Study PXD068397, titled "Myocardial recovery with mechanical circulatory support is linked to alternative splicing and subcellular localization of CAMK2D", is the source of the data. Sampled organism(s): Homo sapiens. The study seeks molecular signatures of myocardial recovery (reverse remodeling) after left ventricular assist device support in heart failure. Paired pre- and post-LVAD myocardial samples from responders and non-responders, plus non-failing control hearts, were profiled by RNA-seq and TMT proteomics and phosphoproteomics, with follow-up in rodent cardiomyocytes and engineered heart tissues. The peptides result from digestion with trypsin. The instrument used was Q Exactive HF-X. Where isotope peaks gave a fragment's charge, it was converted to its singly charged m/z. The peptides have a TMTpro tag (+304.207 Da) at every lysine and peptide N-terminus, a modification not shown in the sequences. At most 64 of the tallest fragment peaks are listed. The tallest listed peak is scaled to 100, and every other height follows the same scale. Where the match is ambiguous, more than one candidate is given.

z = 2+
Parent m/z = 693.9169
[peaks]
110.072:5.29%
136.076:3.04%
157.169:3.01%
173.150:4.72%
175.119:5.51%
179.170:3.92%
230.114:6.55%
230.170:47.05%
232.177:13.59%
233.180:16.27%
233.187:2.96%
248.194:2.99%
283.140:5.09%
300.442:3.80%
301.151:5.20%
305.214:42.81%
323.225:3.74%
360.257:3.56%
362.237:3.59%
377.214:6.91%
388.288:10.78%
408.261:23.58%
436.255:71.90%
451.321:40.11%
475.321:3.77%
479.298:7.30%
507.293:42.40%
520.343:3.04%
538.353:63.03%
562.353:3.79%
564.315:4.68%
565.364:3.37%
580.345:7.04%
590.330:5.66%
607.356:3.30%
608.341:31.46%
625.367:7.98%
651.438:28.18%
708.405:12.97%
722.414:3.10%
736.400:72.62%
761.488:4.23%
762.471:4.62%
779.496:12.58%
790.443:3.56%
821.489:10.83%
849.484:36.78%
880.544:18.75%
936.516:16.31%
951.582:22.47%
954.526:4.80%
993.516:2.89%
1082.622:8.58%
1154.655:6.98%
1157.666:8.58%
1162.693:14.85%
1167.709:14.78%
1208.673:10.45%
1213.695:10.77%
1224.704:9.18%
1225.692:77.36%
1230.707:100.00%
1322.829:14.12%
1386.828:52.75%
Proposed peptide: MATQISK
ID confidence: almost certain, 99%
PTMs: only the fixed ones | Chemical formula: C48[13C]14H109N11[15N]4O17S | Precursor mass error: -0.4 ppm | Matched intensity: 59% | Protein match: Nebulette (NEBL, O76041) | Order not fixed by the main ion series: none
Interpreted peaks: 736.40 (b4), 436.26 (b1), 538.35 (y2), 1386.83 (parent), 305.21 (whole tag), 507.29 (b2), 451.32 (y1), 849.48 (b5), 608.34 (b3), 651.44 (y3), 408.26 (a1), 951.58 (y6), 880.54 (y5), 936.52 (b6), 708.41 (a4), 779.50 (y4), 821.49 (a5), 479.30 (a2), 580.35 (a3), 230.11 (int. TQ), 590.33 (b3-H2O), 301.15 (int. ATQ), 283.14 (int. ATQ-H2O), 762.47 (y4-NH3), 761.49 (y4-H2O), 520.34 (y2-H2O)